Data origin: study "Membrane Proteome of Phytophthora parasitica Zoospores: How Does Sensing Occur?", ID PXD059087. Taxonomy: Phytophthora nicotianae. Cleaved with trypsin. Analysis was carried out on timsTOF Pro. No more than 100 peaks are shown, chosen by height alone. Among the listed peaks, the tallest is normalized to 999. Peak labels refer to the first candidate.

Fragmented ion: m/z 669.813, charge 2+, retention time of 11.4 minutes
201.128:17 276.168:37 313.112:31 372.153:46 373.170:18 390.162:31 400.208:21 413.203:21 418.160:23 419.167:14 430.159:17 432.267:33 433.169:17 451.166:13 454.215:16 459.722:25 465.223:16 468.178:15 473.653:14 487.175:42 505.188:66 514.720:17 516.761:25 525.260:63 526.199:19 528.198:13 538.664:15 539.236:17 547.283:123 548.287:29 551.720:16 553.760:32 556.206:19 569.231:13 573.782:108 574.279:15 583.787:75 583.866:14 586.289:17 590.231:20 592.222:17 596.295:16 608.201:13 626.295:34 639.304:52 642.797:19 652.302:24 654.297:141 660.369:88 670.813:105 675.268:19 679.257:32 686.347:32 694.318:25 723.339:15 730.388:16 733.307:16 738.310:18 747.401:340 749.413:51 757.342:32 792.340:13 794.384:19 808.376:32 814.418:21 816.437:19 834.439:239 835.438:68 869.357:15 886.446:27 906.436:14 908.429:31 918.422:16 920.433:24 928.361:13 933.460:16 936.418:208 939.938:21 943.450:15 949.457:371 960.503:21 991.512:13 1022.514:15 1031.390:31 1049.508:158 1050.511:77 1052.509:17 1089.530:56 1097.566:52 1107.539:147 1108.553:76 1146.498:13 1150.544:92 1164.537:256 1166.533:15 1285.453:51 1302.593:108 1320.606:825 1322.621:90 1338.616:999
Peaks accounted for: 276.168 (y2), 547.283 (y5), 660.369 (y6), 747.401 (y7), 834.439 (y8), 949.457 (y9), 1107.539 (y11), 1164.537 (y12), 626.295 (y13(2+)), 390.162 (b5), 505.188 (b6), 592.222 (b7), 679.257 (b8), 792.340 (b9), 730.388 (y7-NH3), 816.437 (y8-H2O), 516.761 (y10-H2O(2+)), 1089.530 (y11-H2O), 573.782 (y12-H2O(2+)), 372.153 (b5-H2O), 487.175 (b6-H2O), 1146.498 (b13-H2O), 1338.616 (precursor), 373.170 (int. SLDG), 548.287 (y5+i), 574.279 (y12-H2O(2+)+i), 835.438 (y8+i)
Candidate: SSGGTDSSLDGVTR
P(correct): 0.99
Modified residues: none
Molecular formula: C51H87N17O25
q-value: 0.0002
Order not fixed by the main ion series: G4-T5, D10-V12, T13-R14